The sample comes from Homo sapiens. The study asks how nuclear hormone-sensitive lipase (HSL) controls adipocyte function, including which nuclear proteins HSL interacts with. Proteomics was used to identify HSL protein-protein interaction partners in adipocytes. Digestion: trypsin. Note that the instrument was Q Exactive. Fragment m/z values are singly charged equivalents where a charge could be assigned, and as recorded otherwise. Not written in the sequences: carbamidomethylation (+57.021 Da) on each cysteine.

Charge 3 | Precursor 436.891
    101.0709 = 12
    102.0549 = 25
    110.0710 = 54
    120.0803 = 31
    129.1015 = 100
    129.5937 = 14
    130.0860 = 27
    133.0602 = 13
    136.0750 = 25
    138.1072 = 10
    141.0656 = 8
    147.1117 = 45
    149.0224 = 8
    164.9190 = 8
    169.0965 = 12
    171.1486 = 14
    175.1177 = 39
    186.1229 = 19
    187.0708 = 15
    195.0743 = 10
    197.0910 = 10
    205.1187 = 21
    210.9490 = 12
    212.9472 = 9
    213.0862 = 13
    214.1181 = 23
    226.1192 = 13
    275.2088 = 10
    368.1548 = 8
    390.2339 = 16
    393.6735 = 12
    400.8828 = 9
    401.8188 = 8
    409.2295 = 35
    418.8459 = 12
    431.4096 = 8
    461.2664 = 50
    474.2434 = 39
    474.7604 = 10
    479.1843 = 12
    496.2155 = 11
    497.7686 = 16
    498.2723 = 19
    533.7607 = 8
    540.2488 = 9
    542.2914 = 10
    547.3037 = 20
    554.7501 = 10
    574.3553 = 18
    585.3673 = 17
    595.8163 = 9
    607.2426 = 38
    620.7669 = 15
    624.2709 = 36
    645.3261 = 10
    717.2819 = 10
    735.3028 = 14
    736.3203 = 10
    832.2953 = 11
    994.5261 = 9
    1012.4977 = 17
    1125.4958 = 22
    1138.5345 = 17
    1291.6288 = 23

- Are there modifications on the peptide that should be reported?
  Yes, the peptide bears cyclisation to pyroglutamate on the N-terminus.

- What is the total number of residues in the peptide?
  It contains 11 residues.

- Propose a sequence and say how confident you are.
  (-17.03)-QETHQQLADKK
Conf.: fairly confident, 95%

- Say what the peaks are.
  y1 = 147.1117, y2 = 275.2088, y2 2+ = 138.1072, y3 = 390.2339, y4 = 461.2664, y5 = 574.3553, b4 = 479.1843, b5 = 607.2426, b6 = 735.3028, b6 2+ = 368.1548, y1-H2O = 129.1015, y1-NH3 = 130.0860, y2-NH3 2+ = 129.5937, b6-H2O = 717.2819, a2 = 213.0862, internal ETHQ = 496.2155, immonium Q = 101.0709, immonium E = 102.0549, immonium H = 110.0710

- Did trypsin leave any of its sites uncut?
  1, on the C-terminal side of K10.

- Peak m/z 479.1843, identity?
  The identity of the m/z 479.1843 peak is b4: the first 4 residues (QETH), charge 1+.

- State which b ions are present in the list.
  b4, b5 and b6.